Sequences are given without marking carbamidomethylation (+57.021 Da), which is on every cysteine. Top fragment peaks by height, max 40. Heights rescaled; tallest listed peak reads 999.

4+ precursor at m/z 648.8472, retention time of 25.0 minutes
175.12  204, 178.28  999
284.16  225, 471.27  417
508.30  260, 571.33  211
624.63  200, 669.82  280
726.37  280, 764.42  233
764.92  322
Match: TLHRPPPTLQLSDLETGQHPAQR [0.60] or other [0.40]
Neutral mass: 2591.360 Da
Matched peaks: 175.12: y1, 471.27: y4, 669.82: y12++, 726.37: y13++, 508.30: b4, 571.33: b10++

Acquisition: The sample comes from Escherichia coli. Anti-FLAG pulldown with TEV elution; sulfo-SDA crosslinking (50-1000 µM) with UV stimulation at 365 nm; LysC/trypsin digestion; Superdex peptide SEC fractionation; nanoLC on 50 cm EASY-Spray C18; Orbitrap Fusion Lumos DDA with HCD; xiSEARCH. Sample details: run type: fraction series; strain: K12; material: affinity pull-down eluate from cell lysate; genotype: SPA-tagged nusG; treatment: anti-FLAG pull-down, bait NusG; extract: sulfo-SDA crosslinked tryptic peptides, peptide size exclusion fraction; fraction: SEC fraction 08. Protein cleavage by trypsin. Tandem mass spectra were obtained on Orbitrap Fusion Lumos.